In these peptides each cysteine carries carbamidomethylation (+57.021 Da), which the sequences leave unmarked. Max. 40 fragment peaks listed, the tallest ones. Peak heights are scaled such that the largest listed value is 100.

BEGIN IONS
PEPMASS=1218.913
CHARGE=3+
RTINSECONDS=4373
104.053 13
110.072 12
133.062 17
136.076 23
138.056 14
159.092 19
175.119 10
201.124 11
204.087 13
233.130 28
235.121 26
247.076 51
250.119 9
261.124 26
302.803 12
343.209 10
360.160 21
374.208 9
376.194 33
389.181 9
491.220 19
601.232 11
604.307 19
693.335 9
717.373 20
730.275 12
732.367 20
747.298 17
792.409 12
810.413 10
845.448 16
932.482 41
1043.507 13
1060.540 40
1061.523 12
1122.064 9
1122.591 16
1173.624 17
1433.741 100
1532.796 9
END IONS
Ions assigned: 175.119 -> y1 +R, 376.194 -> y3 +SN, 491.220 -> y4 +D, 604.307 -> y5 +L, 732.367 -> y6 +Q, 845.448 -> y7 +L, 932.482 -> y8 +S, 1060.540 -> y9 +Q, 1173.624 -> y10 +L, 1433.741 -> y12 +PY, 717.373 -> y12^2, 1532.796 -> y13 +V, 247.076 -> b2 +MD, 360.160 -> b3 +L, 747.298 -> b7, 1043.507 -> y9-NH3, 601.232 -> b6-NH3, 730.275 -> b7-NH3, 201.124 -> internal LS, 233.130 -> internal PY-CO, 235.121 -> internal PH, 261.124 -> internal PY, 374.208 -> internal PYL, 104.053 -> immonium M, 110.072 -> immonium H, 136.076 -> immonium Y
Best match: MDLSGNEIEYMEPHVFETVPYLQSLQLDSNR - confident
Mods: none; Monoisotopic mass: 3653.7018 Da; Protein: Leucine-rich repeat transmembrane neuronal protein 1 (Lrrtm1, D4A6D8); Residues: 261-291; Protein's organism: Rattus norvegicus; Measured neutral mass: 3653.717 Da; Order not shown by the fragments: M1-D2, S4-E7, I8-T18, P20-Y21, S29-N30

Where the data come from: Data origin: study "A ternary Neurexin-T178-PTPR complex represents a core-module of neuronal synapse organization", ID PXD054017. Species listed for the study: Mus musculus and Rattus norvegicus. The sample was digested using trypsin. Peptide fragmentation: HCD.